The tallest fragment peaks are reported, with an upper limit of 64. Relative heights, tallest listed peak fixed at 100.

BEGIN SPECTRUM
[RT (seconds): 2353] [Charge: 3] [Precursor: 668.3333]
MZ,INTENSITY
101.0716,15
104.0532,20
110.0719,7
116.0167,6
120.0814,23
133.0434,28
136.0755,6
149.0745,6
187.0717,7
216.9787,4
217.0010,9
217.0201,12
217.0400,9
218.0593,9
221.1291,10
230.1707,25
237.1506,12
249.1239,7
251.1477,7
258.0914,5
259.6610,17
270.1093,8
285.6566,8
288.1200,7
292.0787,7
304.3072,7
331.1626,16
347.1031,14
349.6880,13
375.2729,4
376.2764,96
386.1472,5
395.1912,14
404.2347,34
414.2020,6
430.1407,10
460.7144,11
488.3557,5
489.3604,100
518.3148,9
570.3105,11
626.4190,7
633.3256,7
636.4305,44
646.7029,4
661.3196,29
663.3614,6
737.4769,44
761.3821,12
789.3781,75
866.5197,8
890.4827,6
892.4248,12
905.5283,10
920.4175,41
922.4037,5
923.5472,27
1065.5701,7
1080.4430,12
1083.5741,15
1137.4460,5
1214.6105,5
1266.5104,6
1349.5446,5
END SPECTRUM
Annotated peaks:
- y1, 376.2764
- y2, 489.3604
- y3, 636.4305
- y4, 737.4769
- y5, 866.5197
- y6, 923.5472
- y7, 1083.5741
- y8, 1214.6105
- b2, 404.2347
- b4, 661.3196
- b5, 789.3781
- b6, 920.4175
- b7, 1080.4430
- b9, 1266.5104
- y6-H2O, 905.5283
- y7-H2O, 1065.5701
- b10-H2O, 1349.5446
- a4, 633.3256
- a5, 761.3821
- a6, 892.4248
- int GE, 187.0717
- int C[Carbamidomethyl]G, 218.0593
- int TF-CO, 221.1291
- int TF, 249.1239
- int PC[Carbamidomethyl], 258.0914
- int GET-H2O, 270.1093
- int GET, 288.1200
- int MC[Carbamidomethyl], 292.0787
- int C[Carbamidomethyl]GE, 347.1031
- int PC[Carbamidomethyl]Q, 386.1472
- Imm-Q, 101.0716
- Imm-M, 104.0532
- Imm-F, 120.0814
- Imm-C(cam), 133.0434
- tag ion, 230.1707
Proposed peptides:
* [TMT6plex]-SSPC[Carbamidomethyl]QMC[Carbamidomethyl]GETFLK[TMT6plex] (99%)
PTMs: a TMT 6/10/11-plex tag on the N-terminus, carbamidomethylation on C4, carbamidomethylation on C7 and a TMT 6/10/11-plex tag on K13; Chemical formula: C79[13C]8H141N19[15N]2O26S3; Monoisotopic mass: 2001.9728 Da; Precursor mass error: +2.6 ppm; Intensity explained: 76%; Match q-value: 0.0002; Order not fixed by the main ion series: S1-S2, P3-C4

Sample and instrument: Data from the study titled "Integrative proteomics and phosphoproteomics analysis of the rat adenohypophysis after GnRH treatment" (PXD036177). The sample derives from Rattus norvegicus. Conditions of this sample: material: adenohypophysis; multiplexed conditions: negative control and GnRH (gonadorelin) treated. enzyme=trypsin. Setup: Q Exactive HF, HCD.